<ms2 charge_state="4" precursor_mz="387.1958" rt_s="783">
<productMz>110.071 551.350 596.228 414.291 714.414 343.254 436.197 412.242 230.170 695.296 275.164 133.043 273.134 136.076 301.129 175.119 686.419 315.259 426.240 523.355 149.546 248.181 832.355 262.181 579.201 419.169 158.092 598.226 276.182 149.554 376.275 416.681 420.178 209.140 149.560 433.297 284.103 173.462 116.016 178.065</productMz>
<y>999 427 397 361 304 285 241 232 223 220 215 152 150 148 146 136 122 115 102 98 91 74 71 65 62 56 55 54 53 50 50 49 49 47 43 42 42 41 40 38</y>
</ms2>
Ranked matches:
1. [+229.1629]-LAHYHVC[+57.0215]C[+57.0215]TR (confidence 99%)
PTMs: a TMT 6/10/11-plex tag on the N-terminus, carbamidomethylation on C7 and carbamidomethylation on C8; Precursor error: -0.2 ppm; Cleavages seen: 8 of 9; Source protein: Bifunctional UDP-N-acetylglucosamine 2-epimerase/N-acetylmannosamine kinase (GNE, Q9Y223); Protein positions: 153-162; Taxon: Homo sapiens; Precursor neutral mass: 1544.754 Da; Order taken from the database: C8-T9
Peaks accounted for: immonium H at 110.071, immonium C(cam) at 133.043, immonium Y at 136.076, y1-NH3+ at 158.092, y1+ at 175.119, cleaved tag at 230.170, int HY-CO at 273.134, b3++ at 276.182, int HY at 301.129, a1+ at 315.259, b1+ at 343.254, b2+ at 414.291, y6++ at 416.681, y3-NH3+ at 419.169, b5++ at 426.240, y3+ at 436.197, a3+ at 523.355, b3+ at 551.350, y4-NH3+ at 579.201, y4+ at 596.228, a4+ at 686.419, y5+ at 695.296, b4+ at 714.414, y6+ at 832.355

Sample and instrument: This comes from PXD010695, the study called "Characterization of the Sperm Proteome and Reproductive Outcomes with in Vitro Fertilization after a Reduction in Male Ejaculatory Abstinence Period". Sample origin: Homo sapiens. Experimental condition: material: sperm from semen; clinical group: normal. enzyme=trypsin. Acquired on Orbitrap Fusion with HCD.